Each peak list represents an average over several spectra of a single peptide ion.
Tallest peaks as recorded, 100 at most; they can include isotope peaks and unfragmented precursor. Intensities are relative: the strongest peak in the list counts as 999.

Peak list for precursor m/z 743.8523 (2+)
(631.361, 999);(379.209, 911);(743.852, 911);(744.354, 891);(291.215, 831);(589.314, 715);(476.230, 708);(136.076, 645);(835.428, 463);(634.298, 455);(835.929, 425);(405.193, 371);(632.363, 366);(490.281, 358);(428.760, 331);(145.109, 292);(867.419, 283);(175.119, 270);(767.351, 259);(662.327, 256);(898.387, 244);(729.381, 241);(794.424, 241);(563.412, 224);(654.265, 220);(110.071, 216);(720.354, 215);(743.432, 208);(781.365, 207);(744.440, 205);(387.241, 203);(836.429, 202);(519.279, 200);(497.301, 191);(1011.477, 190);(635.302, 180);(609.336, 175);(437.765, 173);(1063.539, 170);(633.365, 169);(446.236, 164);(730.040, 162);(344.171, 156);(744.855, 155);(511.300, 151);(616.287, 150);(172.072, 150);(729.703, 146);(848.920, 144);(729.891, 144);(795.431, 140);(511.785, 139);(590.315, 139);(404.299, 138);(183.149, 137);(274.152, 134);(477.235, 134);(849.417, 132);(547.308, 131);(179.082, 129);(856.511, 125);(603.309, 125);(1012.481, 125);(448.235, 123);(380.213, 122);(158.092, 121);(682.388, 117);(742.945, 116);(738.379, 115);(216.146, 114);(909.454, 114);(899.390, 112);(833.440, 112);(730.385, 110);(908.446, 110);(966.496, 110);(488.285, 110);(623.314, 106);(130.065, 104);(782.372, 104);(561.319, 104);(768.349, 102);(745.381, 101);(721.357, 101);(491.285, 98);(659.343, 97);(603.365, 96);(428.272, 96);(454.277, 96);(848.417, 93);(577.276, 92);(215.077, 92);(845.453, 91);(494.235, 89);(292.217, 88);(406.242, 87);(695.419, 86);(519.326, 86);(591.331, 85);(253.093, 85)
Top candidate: (+144.10)-AMELMLC(+57.02)DGFR (prob. 99%)
Formula: C60[13C]3H103N16[15N]O18S3
Calculated mass: 1485.6900 Da
Intensity explained: 34%
Order not shown by the fragments: M2-E3, G9-F10
Labelled peaks:
145.109: whole tag
158.092: y1-NH3
175.119: y1
216.146: b1
379.209: y3
380.213: y3 13C
448.235: a3
476.230: b3
477.235: b3 13C
494.235: y4
561.319: a4
589.314: b4
590.315: b4 13C
654.265: y5
720.354: b5
721.357: b5 13C
743.852: parent(2+)
744.354: parent(2+) 13C
744.855: parent(2+) 13C2
767.351: y6
768.349: y6 13C
833.440: b6
898.387: y7
899.390: y7 13C
1011.477: y8
1012.481: y8 13C

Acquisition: The sample comes from Plasmodium falciparum. Fragmentation type: HCD.